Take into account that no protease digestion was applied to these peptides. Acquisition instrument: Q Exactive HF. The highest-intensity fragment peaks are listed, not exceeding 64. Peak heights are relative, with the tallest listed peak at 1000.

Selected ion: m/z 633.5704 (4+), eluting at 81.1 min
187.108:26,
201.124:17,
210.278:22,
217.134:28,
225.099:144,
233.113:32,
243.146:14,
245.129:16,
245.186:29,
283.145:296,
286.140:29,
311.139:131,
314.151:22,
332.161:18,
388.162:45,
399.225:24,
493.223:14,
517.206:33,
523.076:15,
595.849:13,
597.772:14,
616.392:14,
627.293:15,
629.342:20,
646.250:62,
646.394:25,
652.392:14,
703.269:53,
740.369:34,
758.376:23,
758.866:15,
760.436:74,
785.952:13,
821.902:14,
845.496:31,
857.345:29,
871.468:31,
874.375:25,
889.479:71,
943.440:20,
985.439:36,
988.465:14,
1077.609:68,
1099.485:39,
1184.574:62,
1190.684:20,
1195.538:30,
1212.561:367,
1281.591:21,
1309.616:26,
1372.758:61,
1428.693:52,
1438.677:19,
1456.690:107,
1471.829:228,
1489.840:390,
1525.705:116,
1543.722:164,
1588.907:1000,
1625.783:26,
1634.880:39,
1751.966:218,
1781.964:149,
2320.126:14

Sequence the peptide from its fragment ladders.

The precursor at m/z 633.5704 with charge 4+ has a neutral mass of 2530.252 Da.

y series, C-terminal residue first, counted from water plus a proton (19.018):
y2 245.186: +226.168 = a gap consistent with L/I + L/I
y ion 646.394: +401.208 = an open gap
y ion 760.436: +114.042 = N
y ion 889.479: +129.043 = E
Subtracting the last y ion from MH+: 1641.78 = an open gap

b ions read from the N-terminal end; the starting point is a proton (1.007):
b2 225.099: +224.092 = a gap, perhaps H + S
b3 388.162: +163.063 = Y
b4 517.206: +129.044 = E
b5 646.250: +129.044 = E
b6 703.269: +57.019 = G
b8 857.345: +154.076 = a gap, perhaps G + P
b9 985.439: +128.094 = K
b10 1099.485: +114.046 = N
b11 1212.561: +113.076 = L/I
b12 1309.616: +97.055 = P
b13 1456.690: +147.074 = F
b14 1543.722: +87.032 = S

Across the two ladders, b 1543.722 to the complement of y 889.479: 99.07 = V

These steps get as far as [224.092]YEEG[154.076]KNLPFSVEN[401.208][226.168], leaving the gaps open. Read L as L or I.

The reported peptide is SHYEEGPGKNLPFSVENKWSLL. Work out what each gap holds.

Gap 224.092 -> SH (224.091)
Gap 154.076 -> PG (154.074)
Gap 401.208 -> KWS (401.206)
Gap 226.168 -> LL (226.168)
The whole peptide comes to 2530.249 Da, against 2530.252 measured.

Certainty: confident
Assignments: 1212.561 b11 | 1543.722 b14 | 225.099 b2 | 1525.705 b14-18 | 1456.690 b13 | 760.436 y6 | 889.479 y7 | 1184.574 a11 | 646.250 b5 | 703.269 b6 | 1428.693 a13 | 388.162 b3 | 1099.485 b10 | 985.439 b9 | 517.206 b4 | 871.468 y7-18 | 1195.538 b11-17 | 245.186 y2 | 857.345 b8 | 1309.616 b12 | 646.394 y5 | 314.151 internal-PFS-18 | 629.342 y17^3 | 943.440 b17^2 | 1438.677 b13-18 | 332.161 internal-PFS | 821.902 b15^2 | 493.223 b9^2